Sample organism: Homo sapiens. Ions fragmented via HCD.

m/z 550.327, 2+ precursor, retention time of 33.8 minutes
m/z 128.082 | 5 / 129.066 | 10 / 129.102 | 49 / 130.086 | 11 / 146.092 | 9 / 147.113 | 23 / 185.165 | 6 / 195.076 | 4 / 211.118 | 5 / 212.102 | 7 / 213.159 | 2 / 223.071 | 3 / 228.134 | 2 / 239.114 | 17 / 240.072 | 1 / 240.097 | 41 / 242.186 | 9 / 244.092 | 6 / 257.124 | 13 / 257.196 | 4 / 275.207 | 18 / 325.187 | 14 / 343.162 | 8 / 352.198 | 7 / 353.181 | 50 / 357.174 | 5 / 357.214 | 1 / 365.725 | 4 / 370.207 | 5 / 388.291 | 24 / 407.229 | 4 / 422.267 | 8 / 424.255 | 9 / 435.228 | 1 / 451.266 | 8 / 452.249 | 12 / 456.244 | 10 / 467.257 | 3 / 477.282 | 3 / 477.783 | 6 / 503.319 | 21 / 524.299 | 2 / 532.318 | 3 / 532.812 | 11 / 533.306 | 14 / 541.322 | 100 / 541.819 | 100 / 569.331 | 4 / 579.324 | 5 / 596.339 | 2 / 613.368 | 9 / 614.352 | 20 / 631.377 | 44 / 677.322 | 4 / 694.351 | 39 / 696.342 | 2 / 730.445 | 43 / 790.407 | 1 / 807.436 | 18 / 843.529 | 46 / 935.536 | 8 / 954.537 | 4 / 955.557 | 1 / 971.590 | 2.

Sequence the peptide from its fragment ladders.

Since the precursor at m/z 550.327 has charge 2+, its neutral mass is 1098.639 Da.

y series, C-terminal residue first, counted from water plus a proton (19.018):
y1 147.113: +128.095 = K
y2 275.207: +128.094 = K
y3 388.291: +113.084 = L/I
y4 503.319: +115.028 = D
y5 631.377: +128.058 = Q
y6 730.445: +99.068 = V
y7 843.529: +113.084 = L/I
y8 971.590: +128.061 = Q
From the end of the y ladder to the whole peptide (MH+): 128.06 = Q

b ladder as read from the N-terminus, with a proton (1.007) as the base:
b2 257.124: +256.117 = maybe Q + Q
b3 370.207: +113.083 = L/I

Record: peptide QQLVQDLKK, matched; mass 1098.640 Da, calculated. The steps do not tell L from I, so the letters chosen there are not shown by the ladders.

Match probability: 99%
Explained peaks: 129.102 is y1-H2O, 130.086 is y1-NH3, 147.113 is y1, 185.165 is internal-LV-CO, 213.159 is internal-LV, 228.134 is internal-VQ, 239.114 is b2-H2O, 240.097 is b2-NH3, 242.186 is internal-LK, 244.092 is internal-QD, 257.124 is b2, 257.196 is y2-H2O, 275.207 is y2, 343.162 is internal-VQD, 352.198 is b3-H2O, 353.181 is b3-NH3, 357.174 is internal-QDL, 357.214 is y6-NH3^2, 365.725 is y6^2, 370.207 is b3, 388.291 is y3, 422.267 is y7^2, 451.266 is b4-H2O, 452.249 is b4-NH3, 456.244 is internal-LVQD, 477.783 is y8-NH3^2, 503.319 is y4, 541.322 is p-H2O^2, 541.819 is p-H2O^2 iso1, 579.324 is b5-H2O, 613.368 is y5-H2O, 614.352 is y5-NH3, 631.377 is y5, 694.351 is b6-H2O, 730.445 is y6, 807.436 is b7-H2O, 843.529 is y7, 935.536 is b8-H2O, 971.590 is y8